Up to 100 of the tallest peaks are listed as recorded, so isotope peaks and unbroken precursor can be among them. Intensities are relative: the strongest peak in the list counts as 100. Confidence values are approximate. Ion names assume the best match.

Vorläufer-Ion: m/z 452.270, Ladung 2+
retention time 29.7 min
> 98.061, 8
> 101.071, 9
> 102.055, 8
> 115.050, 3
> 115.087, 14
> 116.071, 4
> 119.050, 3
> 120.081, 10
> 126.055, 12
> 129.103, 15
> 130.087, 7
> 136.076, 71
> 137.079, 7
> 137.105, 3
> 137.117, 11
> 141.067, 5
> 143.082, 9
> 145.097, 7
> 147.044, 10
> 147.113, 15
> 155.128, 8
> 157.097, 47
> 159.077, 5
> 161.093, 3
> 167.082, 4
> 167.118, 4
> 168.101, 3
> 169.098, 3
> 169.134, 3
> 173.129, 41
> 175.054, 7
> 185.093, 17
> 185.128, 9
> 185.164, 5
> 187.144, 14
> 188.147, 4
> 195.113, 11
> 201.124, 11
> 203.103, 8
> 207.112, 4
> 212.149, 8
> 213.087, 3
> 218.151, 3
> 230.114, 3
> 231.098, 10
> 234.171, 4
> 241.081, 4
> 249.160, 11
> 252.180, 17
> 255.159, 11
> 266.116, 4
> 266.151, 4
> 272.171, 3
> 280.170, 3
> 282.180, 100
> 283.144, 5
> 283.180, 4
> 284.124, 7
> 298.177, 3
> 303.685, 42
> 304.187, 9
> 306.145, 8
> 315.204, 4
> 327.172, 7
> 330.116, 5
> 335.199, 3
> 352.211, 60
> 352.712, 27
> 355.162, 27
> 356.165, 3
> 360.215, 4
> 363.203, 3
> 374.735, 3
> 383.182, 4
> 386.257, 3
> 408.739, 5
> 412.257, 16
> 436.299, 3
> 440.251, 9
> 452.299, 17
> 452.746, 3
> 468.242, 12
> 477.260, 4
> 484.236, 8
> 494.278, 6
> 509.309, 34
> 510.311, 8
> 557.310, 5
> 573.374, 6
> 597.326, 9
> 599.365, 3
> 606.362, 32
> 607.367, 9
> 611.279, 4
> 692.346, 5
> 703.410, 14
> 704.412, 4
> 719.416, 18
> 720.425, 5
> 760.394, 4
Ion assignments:
- y7++, 352.211
- y6++, 303.685
- a2, 173.129
- y5, 509.309
- y6, 606.362
- y7++ M+1, 352.712
- y4, 412.257
- y1-H2O, 129.103
- y1, 147.113
- y7, 703.410
- y5++, 255.159
- b2, 201.124
- y6 M+1, 607.367
- y6++ M+1, 304.187
- y5 M+1, 510.311
- y1-NH3, 130.087
- internal PPPPPA, 557.310
- y3, 315.204
- internal PPA, 266.151
- y7 M+1, 704.412
- internal PPPA, 363.203
- y2, 218.151
- b3, 298.177
Putative peptide: SLPPPPPAK (99%)
Mods: none
Molecular formula: C43H70N10O11
Theoretical neutral mass: 902.5226 Da
Backbone bonds with an ion: 7 of 8
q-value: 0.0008
Measured neutral mass: 902.525 Da
Order not shown by the fragments: S1-L2

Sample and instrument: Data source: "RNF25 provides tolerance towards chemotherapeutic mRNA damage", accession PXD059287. Sample source (organism): Homo sapiens. Sample conditions: strain: HAP1; material: cells; dose: 5 µM; time: 4 hours; extract: diGly (ubiquitin remnant) peptide enrichment. Proteins were proteolysed with trypsin. Note that the data were acquired on Q Exactive Plus with HCD fragmentation.